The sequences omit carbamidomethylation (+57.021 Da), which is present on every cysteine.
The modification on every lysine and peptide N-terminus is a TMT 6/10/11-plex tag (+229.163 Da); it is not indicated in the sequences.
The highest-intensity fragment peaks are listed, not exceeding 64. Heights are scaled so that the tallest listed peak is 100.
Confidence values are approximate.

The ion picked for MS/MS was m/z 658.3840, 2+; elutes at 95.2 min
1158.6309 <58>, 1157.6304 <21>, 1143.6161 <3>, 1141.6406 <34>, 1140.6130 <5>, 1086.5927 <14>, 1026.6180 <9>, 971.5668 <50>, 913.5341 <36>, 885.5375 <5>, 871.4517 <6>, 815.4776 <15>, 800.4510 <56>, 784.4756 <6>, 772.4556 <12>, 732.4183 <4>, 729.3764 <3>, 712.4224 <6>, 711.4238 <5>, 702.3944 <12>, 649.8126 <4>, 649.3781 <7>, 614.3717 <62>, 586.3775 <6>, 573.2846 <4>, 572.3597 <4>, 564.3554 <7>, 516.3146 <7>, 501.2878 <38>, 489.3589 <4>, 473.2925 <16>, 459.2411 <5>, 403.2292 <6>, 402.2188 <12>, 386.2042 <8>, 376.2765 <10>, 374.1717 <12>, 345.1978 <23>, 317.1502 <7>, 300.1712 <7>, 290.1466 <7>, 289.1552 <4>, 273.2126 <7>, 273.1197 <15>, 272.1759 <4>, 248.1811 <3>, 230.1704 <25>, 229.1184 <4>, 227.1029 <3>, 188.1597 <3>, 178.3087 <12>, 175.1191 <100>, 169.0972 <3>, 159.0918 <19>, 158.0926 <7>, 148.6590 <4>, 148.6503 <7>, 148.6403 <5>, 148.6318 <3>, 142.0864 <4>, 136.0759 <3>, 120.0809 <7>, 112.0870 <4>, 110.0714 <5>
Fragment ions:
y1 +R	175.1191
y2 +D	290.1466
y3 +I	403.2292
y4 +L	516.3146
y5 +W	702.3944
y6 +L	815.4776
y8 +GV	971.5668
b1 +D	345.1978
b2 +G	402.2188
b3 +V	501.2878
b4 +L	614.3717
b5 +W	800.4510
b6 +L	913.5341
b7 +I	1026.6180
b8 +D	1141.6406
y1-17	158.0926
y2-17	273.1197
y3-17	386.2042
a3	473.2925
a4	586.3775
a5	772.4556
a6	885.5375
precursor-18^2	649.3781
ID internal	229.1184
LW-28 internal	272.1759
LW internal	300.1712
immonium R-17	112.0870
immonium W	159.0918
intact tag	230.1704
Candidate sequences:
- DGVLWLIDR | 0.99
Modifications: only the fixed ones | Chemical formula: C58[13C]4H99N14[15N]O16 | Monoisotopic mass: 1314.7499 Da | Mass error: +2.7 ppm | Bonds covered: 8 of 8 | Precursor neutral mass: 1314.753 Da | Residues whose order the peaks leave open: none

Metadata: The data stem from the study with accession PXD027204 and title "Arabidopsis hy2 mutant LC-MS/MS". The sample derives from Arabidopsis thaliana. The sample: strain: Col-4; material: seedlings; genotype: wild type; medium: half-strength Murashige and Skoog, 1% sucrose, agar; fraction: 5. Proteolysis: trypsin. The peptide ions were fragmented by HCD; the mass spectrometer was Orbitrap Fusion Lumos.